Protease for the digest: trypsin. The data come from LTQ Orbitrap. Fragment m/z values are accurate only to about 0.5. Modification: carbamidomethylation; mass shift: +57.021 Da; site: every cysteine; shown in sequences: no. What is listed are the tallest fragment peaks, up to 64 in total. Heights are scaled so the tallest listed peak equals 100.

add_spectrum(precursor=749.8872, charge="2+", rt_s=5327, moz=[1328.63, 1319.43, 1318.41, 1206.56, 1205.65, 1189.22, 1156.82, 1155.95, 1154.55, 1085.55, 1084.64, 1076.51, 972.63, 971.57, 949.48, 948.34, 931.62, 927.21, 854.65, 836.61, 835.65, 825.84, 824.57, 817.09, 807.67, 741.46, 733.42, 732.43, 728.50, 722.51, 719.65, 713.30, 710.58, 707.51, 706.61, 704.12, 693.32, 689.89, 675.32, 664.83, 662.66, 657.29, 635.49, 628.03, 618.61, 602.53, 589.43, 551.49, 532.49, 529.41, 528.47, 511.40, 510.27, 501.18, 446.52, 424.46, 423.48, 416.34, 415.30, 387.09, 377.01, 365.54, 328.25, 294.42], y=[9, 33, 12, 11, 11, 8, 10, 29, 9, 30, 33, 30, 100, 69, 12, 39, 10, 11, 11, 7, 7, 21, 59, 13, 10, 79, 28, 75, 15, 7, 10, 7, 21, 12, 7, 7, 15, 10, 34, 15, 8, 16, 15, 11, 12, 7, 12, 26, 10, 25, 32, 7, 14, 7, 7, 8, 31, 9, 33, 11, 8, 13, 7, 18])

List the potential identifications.
DDLALFCLQELR[+6.0201], firm, 99%

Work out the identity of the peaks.
294.42 -> y2, 423.48 -> y3, 551.49 -> y4, 824.57 -> y6, 971.57 -> y7, 1084.64 -> y8, 1155.95 -> y9, 415.30 -> b4, 528.47 -> b5, 675.32 -> b6, 835.65 -> b7, 948.34 -> b8, 1076.51 -> b9, 1205.65 -> b10, 510.27 -> b5-H2O, 416.34 -> b4 isotope, 424.46 -> y3 isotope, 949.48 -> b8 isotope, 1156.82 -> y9 isotope

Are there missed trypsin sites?
Missed sites: 0.

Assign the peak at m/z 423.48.
Peak m/z 423.48 -> y3: the last 3 residues (ELR), charge 1+.